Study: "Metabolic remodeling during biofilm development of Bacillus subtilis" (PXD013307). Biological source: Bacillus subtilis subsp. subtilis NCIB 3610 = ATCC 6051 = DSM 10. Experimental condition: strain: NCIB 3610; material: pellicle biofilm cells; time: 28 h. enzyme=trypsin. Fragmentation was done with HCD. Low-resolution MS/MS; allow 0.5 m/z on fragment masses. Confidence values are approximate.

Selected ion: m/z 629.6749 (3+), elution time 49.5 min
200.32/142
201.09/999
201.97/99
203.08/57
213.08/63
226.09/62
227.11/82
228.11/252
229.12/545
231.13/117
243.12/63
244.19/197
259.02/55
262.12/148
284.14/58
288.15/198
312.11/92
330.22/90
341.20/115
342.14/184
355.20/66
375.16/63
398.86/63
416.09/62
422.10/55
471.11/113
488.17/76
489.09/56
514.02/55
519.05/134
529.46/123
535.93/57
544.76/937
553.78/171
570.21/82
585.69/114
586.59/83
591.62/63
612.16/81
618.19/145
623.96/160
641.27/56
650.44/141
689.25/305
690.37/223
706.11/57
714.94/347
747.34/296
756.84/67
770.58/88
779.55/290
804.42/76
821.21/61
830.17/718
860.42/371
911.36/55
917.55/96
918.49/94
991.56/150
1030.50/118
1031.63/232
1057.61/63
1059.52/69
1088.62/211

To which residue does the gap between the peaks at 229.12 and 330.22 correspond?
Here the gap is 101.10, a match for threonine (T) with its residue mass of 101.05.

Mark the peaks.
* 201.09 = a2
* 229.12 = b2
* 244.19 = y2-H2O
* 262.12 = y2
* 312.11 = b3-H2O
* 330.22 = b3
* 375.16 = y3
* 488.17 = y4
* 529.46 = y9^2+
* 553.78 = y14^3+
* 570.21 = b5-H2O
* 623.96 = precursor-H2O^3+
* 650.44 = y11^2+
* 689.25 = a6
* 714.94 = y12^2+
* 756.84 = b13^2+
* 770.58 = y13-H2O^2+
* 779.55 = y13^2+
* 804.42 = b14-H2O^2+
* 830.17 = y14^2+
* 1057.61 = y9

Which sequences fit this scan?
DLTEEELGKIRDIIDK 0.99